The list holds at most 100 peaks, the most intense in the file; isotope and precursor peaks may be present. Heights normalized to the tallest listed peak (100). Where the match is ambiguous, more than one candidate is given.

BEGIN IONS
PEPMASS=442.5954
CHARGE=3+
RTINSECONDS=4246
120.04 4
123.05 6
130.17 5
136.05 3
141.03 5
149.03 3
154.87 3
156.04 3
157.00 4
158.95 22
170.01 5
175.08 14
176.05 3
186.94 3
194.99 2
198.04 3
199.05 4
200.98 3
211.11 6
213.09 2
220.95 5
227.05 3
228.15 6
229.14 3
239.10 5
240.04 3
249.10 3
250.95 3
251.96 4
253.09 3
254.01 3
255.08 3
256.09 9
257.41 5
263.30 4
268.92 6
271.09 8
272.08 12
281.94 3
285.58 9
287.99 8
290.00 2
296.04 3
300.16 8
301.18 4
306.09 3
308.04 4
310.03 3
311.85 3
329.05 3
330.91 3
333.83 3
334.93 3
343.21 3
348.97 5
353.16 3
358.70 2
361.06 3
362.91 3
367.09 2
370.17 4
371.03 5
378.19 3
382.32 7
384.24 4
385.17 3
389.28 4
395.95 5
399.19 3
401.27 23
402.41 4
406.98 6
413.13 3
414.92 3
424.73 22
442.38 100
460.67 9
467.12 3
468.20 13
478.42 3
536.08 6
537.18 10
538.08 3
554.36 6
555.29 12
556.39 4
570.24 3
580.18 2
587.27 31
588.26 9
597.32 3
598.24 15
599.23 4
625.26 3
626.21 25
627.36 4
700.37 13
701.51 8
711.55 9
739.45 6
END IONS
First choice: RVPN[Deamidated]SALWLLR (0.98)
Modified residues: deamidation on N4; Theoretical neutral mass: 1324.7616 Da; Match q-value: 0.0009; Observed mass: 1324.764 Da; Order taken from the database: R1-V2
Peak identities:
ion	m/z
y4	587.27
b6	626.21
y3	401.27
W immonium	158.95
y1	175.08
b4	468.20
y5	700.37
b5	555.29
b2	256.09
y4 isotope	588.26
y5 isotope	701.51
a2	228.15
b2-NH3	239.10
y3 isotope	402.41
y3-NH3	384.24
b5 isotope	556.39
b7++	370.17
y1-H2O	157.00
b6 isotope	627.36
b3	353.16

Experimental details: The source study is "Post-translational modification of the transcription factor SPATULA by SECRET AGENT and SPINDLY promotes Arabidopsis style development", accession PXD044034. Sampled organism(s): Arabidopsis thaliana. Recorded for this sample: material: inflorescence. Digested with trypsin. The instrument was Orbitrap Fusion, and the fragmentation method was HCD. Fragment tolerance: 0.5 m/z.